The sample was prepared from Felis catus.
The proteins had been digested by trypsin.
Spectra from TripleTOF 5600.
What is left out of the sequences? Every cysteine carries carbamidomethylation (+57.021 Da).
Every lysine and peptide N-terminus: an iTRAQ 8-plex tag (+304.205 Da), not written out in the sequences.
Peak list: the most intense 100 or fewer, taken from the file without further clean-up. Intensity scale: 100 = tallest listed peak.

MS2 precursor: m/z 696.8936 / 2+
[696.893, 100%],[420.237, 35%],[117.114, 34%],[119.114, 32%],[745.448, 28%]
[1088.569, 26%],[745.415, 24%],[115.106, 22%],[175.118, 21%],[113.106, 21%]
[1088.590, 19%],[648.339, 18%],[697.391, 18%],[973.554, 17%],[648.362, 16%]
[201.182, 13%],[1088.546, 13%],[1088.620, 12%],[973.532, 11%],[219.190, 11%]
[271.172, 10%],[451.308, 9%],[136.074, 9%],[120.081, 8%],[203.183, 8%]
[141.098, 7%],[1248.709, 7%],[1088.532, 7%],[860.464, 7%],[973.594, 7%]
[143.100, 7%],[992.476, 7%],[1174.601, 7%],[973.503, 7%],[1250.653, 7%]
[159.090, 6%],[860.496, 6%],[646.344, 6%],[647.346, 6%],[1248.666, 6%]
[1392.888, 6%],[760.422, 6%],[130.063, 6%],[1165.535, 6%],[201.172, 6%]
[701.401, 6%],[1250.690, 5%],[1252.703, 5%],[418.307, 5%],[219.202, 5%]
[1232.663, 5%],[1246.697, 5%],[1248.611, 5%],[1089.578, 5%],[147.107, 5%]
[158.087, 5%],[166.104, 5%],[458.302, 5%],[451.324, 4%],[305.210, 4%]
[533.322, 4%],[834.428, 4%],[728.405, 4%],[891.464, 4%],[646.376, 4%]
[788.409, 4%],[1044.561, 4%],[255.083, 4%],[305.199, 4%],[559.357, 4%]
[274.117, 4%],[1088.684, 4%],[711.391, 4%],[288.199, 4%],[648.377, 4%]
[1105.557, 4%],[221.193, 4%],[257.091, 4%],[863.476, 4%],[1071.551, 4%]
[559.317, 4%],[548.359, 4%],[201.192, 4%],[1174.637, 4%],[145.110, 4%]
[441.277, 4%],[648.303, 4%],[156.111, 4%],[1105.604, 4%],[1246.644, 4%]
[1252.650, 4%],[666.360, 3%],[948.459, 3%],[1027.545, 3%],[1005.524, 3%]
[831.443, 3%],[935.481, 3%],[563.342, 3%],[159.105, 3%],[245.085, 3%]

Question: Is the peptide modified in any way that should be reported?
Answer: No modifications to list.

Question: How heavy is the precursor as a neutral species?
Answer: 1391.773 Da, which is the difference m/z − 1.00728 multiplied by 2.

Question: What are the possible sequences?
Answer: DLDWTGLLR [99%]

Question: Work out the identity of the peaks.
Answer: prec²⁺ 696.893; b1 420.237; tag reporter 117.114; tag reporter 119.114; y6 745.448; tag reporter 115.106; y1 175.118; tag reporter 113.106; prec²⁺ isotope 697.391; y8 973.554; b3 648.362; y2-NH3 271.172; y7 860.464; imm. W 159.090; y4 458.302; cleaved tag 305.210; b2 533.322; b4 834.428; y6-NH3 728.405; y5 559.357; y2 288.199; y4-NH3 441.277; b7 1105.604; b5 935.481

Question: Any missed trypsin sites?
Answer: None.

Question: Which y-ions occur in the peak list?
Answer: y1, y2, y4, y5, y6, y7 and y8.

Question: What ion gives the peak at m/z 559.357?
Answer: mz=559.357; ion=y5; description=the last 5 residues (TGLLR), charge 1+